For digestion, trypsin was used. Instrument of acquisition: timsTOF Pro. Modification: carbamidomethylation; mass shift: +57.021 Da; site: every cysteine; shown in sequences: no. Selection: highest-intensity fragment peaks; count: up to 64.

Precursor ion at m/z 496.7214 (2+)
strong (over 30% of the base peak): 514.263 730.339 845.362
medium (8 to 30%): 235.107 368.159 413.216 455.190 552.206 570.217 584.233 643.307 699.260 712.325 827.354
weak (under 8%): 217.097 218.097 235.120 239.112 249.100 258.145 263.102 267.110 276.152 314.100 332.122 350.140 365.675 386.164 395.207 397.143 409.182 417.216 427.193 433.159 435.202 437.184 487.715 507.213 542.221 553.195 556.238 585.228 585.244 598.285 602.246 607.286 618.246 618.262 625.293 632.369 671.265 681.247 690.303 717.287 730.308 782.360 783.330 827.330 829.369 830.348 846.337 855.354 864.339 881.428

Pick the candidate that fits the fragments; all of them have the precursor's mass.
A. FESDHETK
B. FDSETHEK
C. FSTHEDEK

Chosen: B (FDSETHEK).

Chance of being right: 99%
Ions assigned:
- a2, 235.107
- int(HE-H2O), 249.100
- y2-H2O, 258.145
- b2, 263.102
- int(HE), 267.110
- y2, 276.152
- b3-H2O, 332.122
- b3, 350.140
- y6 2+, 365.675
- int(ETH), 368.159
- y3-H2O, 395.207
- y3, 413.216
- int(DSET), 433.159
- int(SETH), 455.190
- prec-H2O 2+, 487.715
- y4, 514.263
- y5-H2O, 625.293
- y5, 643.307
- b6-H2O, 699.260
- y6-H2O, 712.325
- b6, 717.287
- y6, 730.339
- y7-H2O, 827.354
- y7, 845.362
- b7, 846.337